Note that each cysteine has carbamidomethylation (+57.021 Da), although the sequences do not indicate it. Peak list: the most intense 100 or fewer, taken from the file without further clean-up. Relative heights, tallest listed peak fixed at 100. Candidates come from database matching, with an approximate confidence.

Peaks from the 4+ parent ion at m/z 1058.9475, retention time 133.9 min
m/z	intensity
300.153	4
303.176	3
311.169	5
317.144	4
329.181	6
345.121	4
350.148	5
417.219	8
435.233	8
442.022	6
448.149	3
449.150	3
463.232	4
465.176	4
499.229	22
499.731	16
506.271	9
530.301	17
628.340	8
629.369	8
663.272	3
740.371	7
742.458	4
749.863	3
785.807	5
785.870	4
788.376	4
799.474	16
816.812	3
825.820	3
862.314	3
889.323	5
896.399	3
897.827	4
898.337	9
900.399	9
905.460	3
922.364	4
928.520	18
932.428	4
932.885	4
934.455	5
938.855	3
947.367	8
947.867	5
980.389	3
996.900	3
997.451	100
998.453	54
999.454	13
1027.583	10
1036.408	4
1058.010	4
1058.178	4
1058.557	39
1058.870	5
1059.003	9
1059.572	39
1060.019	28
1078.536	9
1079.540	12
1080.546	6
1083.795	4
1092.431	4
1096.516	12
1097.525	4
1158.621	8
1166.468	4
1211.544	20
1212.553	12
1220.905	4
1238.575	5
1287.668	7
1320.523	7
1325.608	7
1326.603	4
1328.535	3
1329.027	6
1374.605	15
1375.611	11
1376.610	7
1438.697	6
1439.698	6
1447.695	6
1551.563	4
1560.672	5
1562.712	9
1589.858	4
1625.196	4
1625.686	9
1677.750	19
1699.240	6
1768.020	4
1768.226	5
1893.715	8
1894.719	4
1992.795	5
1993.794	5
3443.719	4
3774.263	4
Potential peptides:
1. NEPDNHQSGGPEGEDCAVVNSYSQTWYDVPCSFAYPR: highly likely
Modifications: only the fixed ones
Chemical formula: C181H254N50O65S2
Intensity explained: 46%
Backbone bonds with an ion: 15 of 36
Protein match: C-type lectin domain containing 1 (cldc1, A0A671YLQ2)
Precursor neutral mass: 4231.761 Da
Assignments:
  317.144 internal-SQT
  345.121 internal-PCS
  350.148 internal-WY
  435.233 y3
  465.176 internal-WYD
  499.229 y8 2+
  499.731 y8 2+ 13C
  506.271 y4
  740.371 y6
  862.314 b16 2+
  889.323 b17-NH3 2+
  897.827 b17 2+
  900.399 y7
  922.364 b8
  938.855 b18-NH3 2+
  947.367 b18 2+
  947.867 b18 2+ 13C
  996.900 b19 2+
  997.451 y8
  998.453 y8 13C
  999.454 y8 13C2
  1036.408 b10
  1096.516 y9
  1097.525 y9 13C
  1211.544 y10
  1212.553 y10 13C
  1328.535 b25-NH3 2+
  1329.027 b25-NH3 2+ 13C
  1374.605 y11
  1375.611 y11 13C
  1376.610 y11 13C2
  1560.672 y12
  1893.715 b18
  1894.719 b18 13C
  1992.795 b19
  1993.794 b19 13C

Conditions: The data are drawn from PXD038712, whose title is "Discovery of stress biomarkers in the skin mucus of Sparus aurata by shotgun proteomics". Sampled organism(s): Sparus aurata. Conditions of this sample: material: skin mucus; treatment: hypoxia. Proteins were digested with trypsin. For these measurements the instrument was Q Exactive.